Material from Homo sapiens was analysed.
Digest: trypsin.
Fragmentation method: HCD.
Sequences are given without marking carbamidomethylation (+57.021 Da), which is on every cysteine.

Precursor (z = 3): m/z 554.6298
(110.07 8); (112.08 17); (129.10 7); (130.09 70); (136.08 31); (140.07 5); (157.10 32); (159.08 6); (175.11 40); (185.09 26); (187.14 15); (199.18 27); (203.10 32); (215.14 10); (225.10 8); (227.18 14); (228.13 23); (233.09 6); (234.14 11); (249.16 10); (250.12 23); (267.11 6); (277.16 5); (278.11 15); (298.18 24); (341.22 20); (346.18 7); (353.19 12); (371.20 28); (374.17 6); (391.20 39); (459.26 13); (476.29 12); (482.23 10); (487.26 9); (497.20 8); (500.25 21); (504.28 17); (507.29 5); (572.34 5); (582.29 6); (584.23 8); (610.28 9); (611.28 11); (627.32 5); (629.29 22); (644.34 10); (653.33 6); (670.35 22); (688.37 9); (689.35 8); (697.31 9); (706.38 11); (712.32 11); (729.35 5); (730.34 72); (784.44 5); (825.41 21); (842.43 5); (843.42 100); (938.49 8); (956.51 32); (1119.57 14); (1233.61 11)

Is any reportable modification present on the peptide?
Yes, this peptide carries deamidation on Q11.

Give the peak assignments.
234.14: y2 +SK; 371.20: y3 +H; 500.25: y4 +Q[Deamidated]; 629.29: y5 +E; 730.34: y6 +T; 843.42: y7 +L; 956.51: y8 +I; 1119.57: y9 +Y; 1233.61: y10 +N; 203.10: b2 +TT; 706.38: b6; 129.10: y1-H2O; 130.09: y1-NH3; 353.19: y3-H2O; 482.23: y4-H2O; 611.28: y5-H2O; 712.32: y6-H2O; 825.41: y7-H2O; 938.49: y8-H2O; 185.09: b2-H2O; 298.18: b3-H2O; 688.37: b6-H2O; 689.35: b6-NH3; 175.11: a2; 187.14: TL-CO internal; 199.18: LL-CO internal; 215.14: TL internal; 225.10: HS internal; 227.18: LL internal; 228.13: LN internal; 249.16: YI-CO internal; 250.12: NY-CO internal; 267.11: Q[Deamidated]H internal; 277.16: YI internal; 278.11: NY internal; 341.22: LLN internal; 391.20: LNY internal; 497.20: TEQ[Deamidated]H internal; 504.28: LLNY internal; 110.07: H immonium; 136.08: Y immonium

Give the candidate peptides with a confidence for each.
TTLLNYILTEQ[Deamidated]HSK
P(correct): 99%

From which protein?
Zinc-regulated GTPase metalloprotein activator 1E (ZNG1E, Q5RIA9), residues 56 to 69 (not unique: other genes encoding it, 4).

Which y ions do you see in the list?
y2, y3, y4, y5, y6, y7, y8, y9 and y10.

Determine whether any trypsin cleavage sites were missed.
No missed cleavages.

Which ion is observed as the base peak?
The ion at m/z 843.42 is y7, corresponding to the last 7 residues (LTEQHSK), charge 1+.